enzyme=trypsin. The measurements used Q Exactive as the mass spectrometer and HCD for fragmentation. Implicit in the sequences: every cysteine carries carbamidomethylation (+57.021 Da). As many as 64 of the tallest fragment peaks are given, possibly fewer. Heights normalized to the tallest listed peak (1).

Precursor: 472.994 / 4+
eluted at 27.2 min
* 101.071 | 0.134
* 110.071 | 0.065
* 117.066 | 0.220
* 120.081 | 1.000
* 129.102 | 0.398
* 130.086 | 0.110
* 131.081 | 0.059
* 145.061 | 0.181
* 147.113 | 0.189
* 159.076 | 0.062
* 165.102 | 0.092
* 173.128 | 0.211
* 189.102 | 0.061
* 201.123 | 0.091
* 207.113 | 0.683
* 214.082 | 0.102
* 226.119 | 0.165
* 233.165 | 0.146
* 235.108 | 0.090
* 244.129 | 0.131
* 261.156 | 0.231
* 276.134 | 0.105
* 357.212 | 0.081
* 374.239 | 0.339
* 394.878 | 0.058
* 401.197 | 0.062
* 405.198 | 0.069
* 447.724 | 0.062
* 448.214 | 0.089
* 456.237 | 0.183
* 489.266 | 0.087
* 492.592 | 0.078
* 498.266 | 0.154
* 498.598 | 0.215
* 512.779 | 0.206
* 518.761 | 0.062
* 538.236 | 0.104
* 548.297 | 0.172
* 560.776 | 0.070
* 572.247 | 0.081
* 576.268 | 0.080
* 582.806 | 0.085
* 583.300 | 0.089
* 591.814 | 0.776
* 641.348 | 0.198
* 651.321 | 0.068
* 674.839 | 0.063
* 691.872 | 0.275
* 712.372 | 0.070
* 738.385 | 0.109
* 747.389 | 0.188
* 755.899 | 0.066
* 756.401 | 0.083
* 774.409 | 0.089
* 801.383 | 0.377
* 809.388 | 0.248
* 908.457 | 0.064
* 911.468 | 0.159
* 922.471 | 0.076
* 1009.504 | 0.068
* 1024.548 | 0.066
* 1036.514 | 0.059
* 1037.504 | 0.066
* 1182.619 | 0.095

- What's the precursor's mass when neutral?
  Applying (m/z − 1.00728) × 4 yields 1887.947 Da.

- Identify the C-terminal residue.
  Residue: lysine (K).

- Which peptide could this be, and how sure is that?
  GSSFQTVSALHREN[Deamidated]LNK 0.98

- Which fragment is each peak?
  {"101.071": "imm. Q", "110.071": "imm. H", "117.066": "a2", "120.081": "imm. F", "129.102": "y1-H2O", "130.086": "y1-NH3", "131.081": "y2++", "145.061": "b2", "147.113": "y1", "159.076": "SA internal", "173.128": "TV-CO internal", "201.123": "TV internal", "207.113": "SF-CO internal", "214.082": "b3-H2O", "235.108": "SF internal", "244.129": "y2-NH3", "261.156": "y2", "276.134": "FQ internal", "357.212": "y3-NH3", "374.239": "y3", "394.878": "y10+++", "447.724": "y7-NH3++", "456.237": "y7++", "489.266": "y4", "512.779": "y8++", "538.236": "HREN[Deamidated] internal", "548.297": "y9++", "582.806": "y10-H2O++", "583.300": "y10-NH3++", "591.814": "y10++", "641.348": "y11++", "691.872": "y12++", "747.389": "y13-NH3++", "755.899": "y13++", "756.401": "y6-H2O", "774.409": "y6", "911.468": "y7", "1024.548": "y8", "1182.619": "y10"}